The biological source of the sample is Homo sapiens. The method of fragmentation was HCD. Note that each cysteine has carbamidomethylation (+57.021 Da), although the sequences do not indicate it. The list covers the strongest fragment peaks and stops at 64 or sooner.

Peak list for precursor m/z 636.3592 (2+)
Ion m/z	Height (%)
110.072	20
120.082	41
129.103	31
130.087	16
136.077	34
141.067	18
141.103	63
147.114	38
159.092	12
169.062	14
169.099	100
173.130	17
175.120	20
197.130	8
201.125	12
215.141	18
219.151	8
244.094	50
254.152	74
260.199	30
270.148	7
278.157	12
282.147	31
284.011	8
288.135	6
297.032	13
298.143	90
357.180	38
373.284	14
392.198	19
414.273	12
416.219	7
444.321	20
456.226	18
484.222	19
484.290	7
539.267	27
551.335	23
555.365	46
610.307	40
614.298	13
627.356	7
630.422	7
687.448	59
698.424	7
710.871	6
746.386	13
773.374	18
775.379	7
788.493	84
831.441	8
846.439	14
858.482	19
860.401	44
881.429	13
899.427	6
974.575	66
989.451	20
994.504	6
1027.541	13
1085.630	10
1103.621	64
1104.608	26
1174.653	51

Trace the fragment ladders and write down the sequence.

Precursor neutral mass is 1270.704 Da (m/z 636.3592, charge state 2+).

Start at 19.018 (water plus a proton) and follow the y series from the C-terminus:
y1 147.114: +128.096 = K
y2 260.199: +113.085 = L/I
y3 373.284: +113.085 = L/I
y4 444.321: +71.037 = A
y6 630.422: +186.101 = a gap that fits S + V (order open)
y7 687.448: +57.026 = G
y8 788.493: +101.045 = T
y9 974.575: +186.082 = W
y10 1103.621: +129.046 = E
y11 1174.653: +71.032 = A
Step from the final y ion to the whole peptide (MH+): 97.06 = P

The b series is read from the N-terminus and starts from a proton (1.007):
b2 169.099: +168.092 = a gap that fits A + P (order open)
b3 298.143: +129.044 = E
b4 484.222: +186.079 = W
b ion 899.427: +415.205 = a stretch that the mass alone does not identify
Beyond the last b ion, up to the whole peptide (MH+, less water): 354.27 = a stretch that the mass alone does not identify

Together the steps give PAEWTG[gap 186.101]ALLK, with each open stretch written as its mass. Leu and Ile weigh the same, so both are written L.

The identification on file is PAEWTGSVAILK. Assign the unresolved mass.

The gap of 186.101 is SV, calculated 186.100.
The whole peptide comes to 1270.692 Da, against 1270.704 measured.

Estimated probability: 99%
Interpreted peaks:
- y1-18, 129.10
- y1-17, 130.09
- a2, 141.10
- y1, 147.11
- Imm-W, 159.09
- b2, 169.10
- y2, 260.20
- a3, 270.15
- internal WT, 288.14
- b3, 298.14
- y3, 373.28
- y4, 444.32
- a4, 456.23
- b4, 484.22
- p-18^2+, 627.36
- y6, 630.42
- y7, 687.45
- y8, 788.49
- b9-18, 881.43
- b9, 899.43
- y9, 974.58
- b10-18, 994.50
- y10, 1103.62
- y11, 1174.65